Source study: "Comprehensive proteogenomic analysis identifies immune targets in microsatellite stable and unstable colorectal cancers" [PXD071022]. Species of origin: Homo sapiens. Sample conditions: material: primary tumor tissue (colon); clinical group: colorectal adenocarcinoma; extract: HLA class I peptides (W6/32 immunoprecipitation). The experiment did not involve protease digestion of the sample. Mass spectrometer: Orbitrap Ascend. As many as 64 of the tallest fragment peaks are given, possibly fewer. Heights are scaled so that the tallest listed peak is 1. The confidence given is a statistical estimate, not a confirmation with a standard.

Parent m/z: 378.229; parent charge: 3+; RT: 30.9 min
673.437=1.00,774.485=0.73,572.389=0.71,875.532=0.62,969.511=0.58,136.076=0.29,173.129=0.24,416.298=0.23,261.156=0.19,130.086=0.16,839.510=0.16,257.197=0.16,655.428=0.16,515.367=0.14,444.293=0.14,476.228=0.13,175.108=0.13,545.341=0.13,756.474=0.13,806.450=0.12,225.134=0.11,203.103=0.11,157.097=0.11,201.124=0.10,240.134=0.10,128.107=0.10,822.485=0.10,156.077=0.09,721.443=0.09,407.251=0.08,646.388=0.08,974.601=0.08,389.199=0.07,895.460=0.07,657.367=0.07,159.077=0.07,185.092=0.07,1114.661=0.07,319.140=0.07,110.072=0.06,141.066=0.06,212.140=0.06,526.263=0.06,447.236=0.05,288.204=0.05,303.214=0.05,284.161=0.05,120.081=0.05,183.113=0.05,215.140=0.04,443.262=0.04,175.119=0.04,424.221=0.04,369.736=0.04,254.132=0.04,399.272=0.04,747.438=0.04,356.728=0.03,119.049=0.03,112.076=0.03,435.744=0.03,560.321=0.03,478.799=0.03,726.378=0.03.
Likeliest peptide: GTVTTTGVLRK
Confidence: secure
Alternatives: nothing close
Mods: none
Formula: C48H89N15O16
Share of listed intensity explained: 58%
Cleavages seen: 8 of 10
Protein match: Obscurin (OBSCN, Q5VST9)
Residues: 7543-7553
Peak annotations: y6 at 673.437; y7 at 774.485; y5 at 572.389; y8 at 875.532; TV-CO internal at 173.129; y3 at 416.298; y1-NH3 at 130.086; y6-H2O at 655.428; y4 at 515.367; TT-CO internal at 175.108; y7-H2O at 756.474; TT internal at 203.103; GV internal at 157.097; TV internal at 201.124; b3-H2O at 240.134; y9 at 974.601; b2 at 159.077; TT-H2O internal at 185.092; b2-H2O at 141.066; y2 at 303.214; TV-H2O internal at 183.113; y3-NH3 at 399.272; y9-H2O++ at 478.799